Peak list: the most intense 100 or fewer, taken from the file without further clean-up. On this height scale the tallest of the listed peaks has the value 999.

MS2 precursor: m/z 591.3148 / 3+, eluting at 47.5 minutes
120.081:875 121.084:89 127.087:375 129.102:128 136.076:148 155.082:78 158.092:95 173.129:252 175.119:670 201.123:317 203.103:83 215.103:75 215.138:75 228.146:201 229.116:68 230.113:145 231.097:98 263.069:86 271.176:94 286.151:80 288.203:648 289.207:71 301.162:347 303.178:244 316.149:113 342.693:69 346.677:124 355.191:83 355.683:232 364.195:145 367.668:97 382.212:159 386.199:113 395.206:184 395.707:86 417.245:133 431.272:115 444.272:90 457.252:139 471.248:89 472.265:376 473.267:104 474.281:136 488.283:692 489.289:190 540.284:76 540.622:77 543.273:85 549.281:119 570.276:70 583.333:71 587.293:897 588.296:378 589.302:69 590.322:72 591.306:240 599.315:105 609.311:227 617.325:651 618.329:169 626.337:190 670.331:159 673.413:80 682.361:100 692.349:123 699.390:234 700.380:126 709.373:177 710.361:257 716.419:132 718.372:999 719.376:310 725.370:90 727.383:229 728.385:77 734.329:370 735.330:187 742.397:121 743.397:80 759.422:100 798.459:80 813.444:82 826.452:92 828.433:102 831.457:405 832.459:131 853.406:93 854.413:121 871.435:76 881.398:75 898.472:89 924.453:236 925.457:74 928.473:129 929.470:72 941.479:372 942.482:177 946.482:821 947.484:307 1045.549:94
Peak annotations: [(175.119, "y1"), (288.203, "y2"), (417.245, "y3"), (488.283, "y4"), (617.325, "y5"), (718.372, "y6"), (831.457, "y7"), (946.482, "y8"), (1045.549, "y9"), (301.162, "b3"), (626.337, "b6"), (727.383, "b7"), (364.195, "b7^2+"), (826.452, "b8"), (941.479, "b9"), (471.248, "b9^2+"), (158.092, "y1-NH3"), (271.176, "y2-NH3"), (599.315, "y5-H2O"), (813.444, "y7-H2O"), (928.473, "y8-H2O"), (609.311, "b6-NH3"), (709.373, "b7-H2O"), (710.361, "b7-NH3"), (355.191, "b7-H2O^2+"), (355.683, "b7-NH3^2+"), (924.453, "b9-NH3"), (699.390, "a7"), (798.459, "a8"), (127.087, "internal PG-CO"), (155.082, "internal PG"), (173.129, "internal TV-CO"), (201.123, "internal TV"), (203.103, "internal TE-CO"), (215.103, "internal VD"), (215.138, "internal LT"), (229.116, "internal DL"), (231.097, "internal TE"), (316.149, "internal TVD"), (289.207, "y2 M+1"), (489.289, "y4 M+1"), (618.329, "y5 M+1"), (719.376, "y6 M+1"), (728.385, "b7 M+1"), (832.459, "y7 M+1"), (925.457, "b9-NH3 M+1"), (929.470, "y8-H2O M+1"), (942.482, "b9 M+1"), (947.484, "y8 M+1")]
Candidate sequences:
1. GSRPGK[Carbamyl]TVDLTEAEIR	probable
Modified residues: carbamylation on K6
Elemental formula: C73H126N24O27
Theoretical neutral mass: 1770.9224 Da
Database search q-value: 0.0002
Protein: Serine/threonine-protein phosphatase (PTSG_06508, F2UG05)
Location: 18-33
Protein's organism: Salpingoeca rosetta
Residues whose order the peaks leave open: G1-R3, P4-K6

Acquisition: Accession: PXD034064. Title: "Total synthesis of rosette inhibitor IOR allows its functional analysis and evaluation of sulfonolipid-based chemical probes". The enzyme used for digestion was trypsin.